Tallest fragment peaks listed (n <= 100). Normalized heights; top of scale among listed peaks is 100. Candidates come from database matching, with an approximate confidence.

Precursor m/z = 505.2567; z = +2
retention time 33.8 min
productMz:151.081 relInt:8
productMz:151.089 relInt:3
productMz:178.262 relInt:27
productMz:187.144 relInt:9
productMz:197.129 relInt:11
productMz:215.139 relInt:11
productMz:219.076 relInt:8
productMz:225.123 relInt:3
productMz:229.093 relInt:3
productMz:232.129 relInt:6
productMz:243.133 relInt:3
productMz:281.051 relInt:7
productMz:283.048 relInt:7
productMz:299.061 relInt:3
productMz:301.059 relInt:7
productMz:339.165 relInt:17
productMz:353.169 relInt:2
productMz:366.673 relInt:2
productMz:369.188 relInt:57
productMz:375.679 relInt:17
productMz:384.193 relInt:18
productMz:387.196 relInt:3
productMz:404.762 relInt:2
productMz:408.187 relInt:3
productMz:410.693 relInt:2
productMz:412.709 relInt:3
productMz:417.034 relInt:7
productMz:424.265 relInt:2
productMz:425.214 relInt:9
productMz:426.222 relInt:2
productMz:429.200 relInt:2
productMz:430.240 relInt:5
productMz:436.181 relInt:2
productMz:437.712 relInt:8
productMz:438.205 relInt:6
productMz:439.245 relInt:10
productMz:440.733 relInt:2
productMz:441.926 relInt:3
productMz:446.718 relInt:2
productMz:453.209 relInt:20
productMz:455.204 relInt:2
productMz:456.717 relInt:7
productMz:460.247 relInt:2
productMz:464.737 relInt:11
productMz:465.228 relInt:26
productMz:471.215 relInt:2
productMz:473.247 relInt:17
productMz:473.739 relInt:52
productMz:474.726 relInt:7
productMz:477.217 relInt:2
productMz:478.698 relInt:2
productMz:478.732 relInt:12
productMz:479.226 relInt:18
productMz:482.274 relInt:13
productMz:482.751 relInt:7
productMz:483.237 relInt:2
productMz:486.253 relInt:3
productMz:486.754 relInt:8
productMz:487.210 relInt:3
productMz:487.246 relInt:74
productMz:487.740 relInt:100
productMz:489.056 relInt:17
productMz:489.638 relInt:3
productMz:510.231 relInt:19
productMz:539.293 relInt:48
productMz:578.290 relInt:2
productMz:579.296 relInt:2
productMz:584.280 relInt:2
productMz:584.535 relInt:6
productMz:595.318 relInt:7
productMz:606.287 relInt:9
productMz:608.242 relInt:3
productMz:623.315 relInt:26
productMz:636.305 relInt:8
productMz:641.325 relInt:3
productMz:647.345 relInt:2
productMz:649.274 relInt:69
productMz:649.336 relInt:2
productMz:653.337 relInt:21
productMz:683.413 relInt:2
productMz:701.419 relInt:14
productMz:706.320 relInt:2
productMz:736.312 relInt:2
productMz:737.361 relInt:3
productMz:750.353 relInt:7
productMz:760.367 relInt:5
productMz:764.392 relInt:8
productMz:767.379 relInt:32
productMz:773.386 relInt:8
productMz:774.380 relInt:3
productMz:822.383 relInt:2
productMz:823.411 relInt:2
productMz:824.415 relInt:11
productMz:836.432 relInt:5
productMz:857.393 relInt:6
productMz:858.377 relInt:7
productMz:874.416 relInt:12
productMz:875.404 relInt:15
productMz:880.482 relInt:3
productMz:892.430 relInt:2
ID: EINNGLHNV
P(correct): 99%
Modified residues: none | Theoretical neutral mass: 1008.4989 Da | Error: -0.0 ppm | Share of listed intensity explained: 35% | Cleavages seen: 8 of 8 | Source protein: Nesprin-2 (SYNE2, Q8WXH0) | Precursor neutral mass: 1008.499 Da
Explained peaks:
215.139,a2
225.123,b2-H2O
232.129,y2
243.133,b2
339.165,b3-H2O
369.188,y3
375.679,y7-NH3²⁺
384.193,y7²⁺
437.712,b8-H2O²⁺
438.205,b8-NH3²⁺
440.733,y8²⁺
446.718,b8²⁺
453.209,b4-H2O
471.215,b4
482.274,y4
510.231,b5-H2O
539.293,y5
623.315,b6-H2O
636.305,y6-NH3
641.325,b6
653.337,y6
750.353,y7-NH3
760.367,b7-H2O
767.379,y7
874.416,b8-H2O
875.404,b8-NH3
892.430,b8

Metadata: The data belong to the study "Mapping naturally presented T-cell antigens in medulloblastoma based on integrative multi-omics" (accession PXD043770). Taxonomy: Homo sapiens. Recorded for this sample: material: brain tumor tissue; clinical group: medulloblastoma; extract: HLA class I immunoprecipitation (W6/32). The analysis was done without digesting the sample with a protease. Instrument: Orbitrap Fusion Lumos, CID.